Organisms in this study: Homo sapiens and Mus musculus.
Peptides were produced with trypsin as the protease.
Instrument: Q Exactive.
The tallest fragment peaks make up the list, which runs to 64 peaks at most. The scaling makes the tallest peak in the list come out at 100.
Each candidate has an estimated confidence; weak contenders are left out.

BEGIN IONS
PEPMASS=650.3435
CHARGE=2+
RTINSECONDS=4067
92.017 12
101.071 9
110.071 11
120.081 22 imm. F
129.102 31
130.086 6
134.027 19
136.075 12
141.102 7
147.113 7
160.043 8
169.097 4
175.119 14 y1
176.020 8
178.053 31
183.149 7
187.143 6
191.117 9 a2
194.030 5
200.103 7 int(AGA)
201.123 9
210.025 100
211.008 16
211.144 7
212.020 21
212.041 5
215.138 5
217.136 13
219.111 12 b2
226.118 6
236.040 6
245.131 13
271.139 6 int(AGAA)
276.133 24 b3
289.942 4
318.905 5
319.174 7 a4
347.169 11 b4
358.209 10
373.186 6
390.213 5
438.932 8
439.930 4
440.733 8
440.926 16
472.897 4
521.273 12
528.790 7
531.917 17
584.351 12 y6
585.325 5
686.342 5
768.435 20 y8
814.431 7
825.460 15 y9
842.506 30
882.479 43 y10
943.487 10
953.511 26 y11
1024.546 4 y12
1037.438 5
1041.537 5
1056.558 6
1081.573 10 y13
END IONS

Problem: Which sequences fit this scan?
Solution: FAGAAGGPSPVAAAR
Estimated confidence: 0.99

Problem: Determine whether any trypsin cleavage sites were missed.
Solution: No.

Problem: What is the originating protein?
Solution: Prostaglandin E synthase 2 (PTGES2, Q9H7Z7, Homo sapiens), residues 38 to 52.